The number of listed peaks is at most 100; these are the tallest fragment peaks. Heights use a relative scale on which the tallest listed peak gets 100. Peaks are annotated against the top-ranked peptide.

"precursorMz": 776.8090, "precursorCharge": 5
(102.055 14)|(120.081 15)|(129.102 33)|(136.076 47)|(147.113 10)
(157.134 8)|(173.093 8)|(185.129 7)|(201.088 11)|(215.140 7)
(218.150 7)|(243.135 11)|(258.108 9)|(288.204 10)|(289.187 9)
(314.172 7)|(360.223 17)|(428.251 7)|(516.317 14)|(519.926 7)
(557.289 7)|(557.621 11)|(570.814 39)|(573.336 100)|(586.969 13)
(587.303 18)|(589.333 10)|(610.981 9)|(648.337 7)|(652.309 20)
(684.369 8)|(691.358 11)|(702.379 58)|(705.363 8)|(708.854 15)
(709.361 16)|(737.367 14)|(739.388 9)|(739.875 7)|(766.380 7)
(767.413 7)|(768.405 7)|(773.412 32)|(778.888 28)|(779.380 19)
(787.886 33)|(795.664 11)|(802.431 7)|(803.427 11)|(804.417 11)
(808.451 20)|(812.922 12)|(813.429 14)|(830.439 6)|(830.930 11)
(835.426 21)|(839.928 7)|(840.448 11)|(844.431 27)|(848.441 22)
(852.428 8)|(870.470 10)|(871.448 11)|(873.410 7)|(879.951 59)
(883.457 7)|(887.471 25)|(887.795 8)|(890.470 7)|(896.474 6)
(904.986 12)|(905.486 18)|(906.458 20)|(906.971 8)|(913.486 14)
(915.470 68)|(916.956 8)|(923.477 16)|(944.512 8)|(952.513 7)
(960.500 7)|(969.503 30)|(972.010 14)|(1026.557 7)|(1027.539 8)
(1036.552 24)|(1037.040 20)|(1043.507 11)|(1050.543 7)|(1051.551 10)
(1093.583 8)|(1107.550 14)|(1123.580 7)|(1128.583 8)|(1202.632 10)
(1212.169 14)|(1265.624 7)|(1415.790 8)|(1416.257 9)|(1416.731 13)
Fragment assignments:
| m/z | ion |
|---|---|
| 147.11 | y1 +K |
| 218.15 | y2 +A |
| 289.19 | y3 +A |
| 360.22 | y4 +A |
| 516.32 | y6 +GV |
| 573.34 | y7 +G |
| 702.38 | y8 +E |
| 773.41 | y9 +A |
| 887.47 | y10 +N |
| 1107.55 | y12 +GY |
| 739.39 | y15^2 +KEL |
| 812.92 | y16^2 +F |
| 848.44 | y17^2 +A |
| 904.99 | y18^2 +L |
| 969.50 | y19^2 +E |
| 684.37 | y20^3 +I |
| 652.31 | b12^2 |
| 708.85 | b13^2 +L |
| 737.37 | b14^2 +G |
| 787.89 | b15^2 +T |
| 844.43 | b16^2 +L |
| 879.95 | b17^2 +A |
| 586.97 | b17^3 |
| 915.47 | b18^2 +A |
| 972.01 | b19^2 +I |
| 648.34 | b19^3 |
| 691.36 | b20^3 +E |
| 1128.58 | b22^2 +LA |
| 1036.55 | b29^3 |
| 1202.63 | y13-H2O |
| 804.42 | y16-NH3^2 |
| 839.93 | y17-NH3^2 |
| 896.47 | y18-NH3^2 |
| 960.50 | y19-H2O^2 |
| 766.38 | b8-H2O |
| 778.89 | b15-H2O^2 |
| 779.38 | b15-NH3^2 |
| 835.43 | b16-H2O^2 |
| 871.45 | b17-NH3^2 |
| 906.46 | b18-H2O^2 |
| 1027.54 | b20-H2O^2 |
| 129.10 | a2 |
| 157.13 | internal LA-CO |
| 173.09 | internal AE-CO |
| 185.13 | internal LA |
| 201.09 | internal AE |
| 215.14 | internal TL |
| 243.14 | internal IE |
| 258.11 | internal AEG |
| 314.17 | internal AIE |
| 428.25 | internal KELG |
| 102.06 | immonium E |
| 120.08 | immonium F |
| 136.08 | immonium Y |
| 587.30 | b17^3 isotope |
| 709.36 | b13^2 isotope |
| 813.43 | y16^2 isotope |
| 905.49 | y18^2 isotope |
Potential peptides:
1. VGHM(+15.99)GSAKEYQVLGTLAAIELAFKELGYNAEGGVAAAK (confidence 99%)
Modifications: oxidation on M4; Mass error: +5.4 ppm; Intensity explained: 72%; Backbone bonds with an ion: 22 of 37; Source protein: Aspartate aminotransferase (aspC, Q6M080); Position in protein: 340-377; Organism: Methanococcus maripaludis; Observed mass: 3879.009 Da; Residues the ladder does not order: V1-V12, K24-L26, G27-Y28, G33-V34

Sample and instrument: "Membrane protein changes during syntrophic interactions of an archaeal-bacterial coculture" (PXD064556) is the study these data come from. Species in the dataset: Nitratidesulfovibrio vulgaris str. Hildenborough and Methanococcus maripaludis S2. Proteolysis was carried out with trypsin. Precursors were fragmented using HCD; instrument: Orbitrap Exploris 480.